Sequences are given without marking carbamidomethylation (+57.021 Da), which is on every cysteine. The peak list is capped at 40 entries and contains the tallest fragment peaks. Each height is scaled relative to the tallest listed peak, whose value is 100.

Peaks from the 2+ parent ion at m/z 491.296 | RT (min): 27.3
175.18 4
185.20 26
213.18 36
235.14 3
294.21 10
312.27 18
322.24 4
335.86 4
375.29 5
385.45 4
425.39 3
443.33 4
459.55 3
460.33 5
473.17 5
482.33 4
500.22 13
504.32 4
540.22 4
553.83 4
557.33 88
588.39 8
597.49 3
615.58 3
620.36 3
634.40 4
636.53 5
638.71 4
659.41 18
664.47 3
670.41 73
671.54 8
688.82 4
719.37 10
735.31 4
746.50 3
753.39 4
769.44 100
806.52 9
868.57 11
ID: IVVIGGGPNR - 99%
PTMs: none | Formula: C43H76N14O12 | Calculated mass: 980.5767 Da | Cleavages seen: 7 of 9 | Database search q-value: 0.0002 | Residues the ladder does not order: G7-N9
Ions assigned: 175.18 y1; 185.20 a2; 213.18 b2; 294.21 b3-H2O; 312.27 b3; 335.86 y7++; 385.45 y8++; 425.39 b4; 443.33 y4; 500.22 y5; 540.22 y6-NH3; 557.33 y6; 670.41 y7; 671.54 y7 isotope; 769.44 y8; 868.57 y9

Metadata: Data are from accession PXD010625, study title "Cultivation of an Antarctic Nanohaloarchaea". Experimental condition: run type: fraction series; organism: Candidatus Nanohaloarchaeum antarcticus with Halorubrum lacusprofundi (enrichment co-culture); material: cells (whole cell protein extract); extract: SDS-PAGE gel slice, in-gel trypsin digest; fraction: gel slice 95-175 kDa. The digestion used trypsin. MS instrument: Orbitrap Fusion Lumos. Fragment tolerance: 0.5 m/z.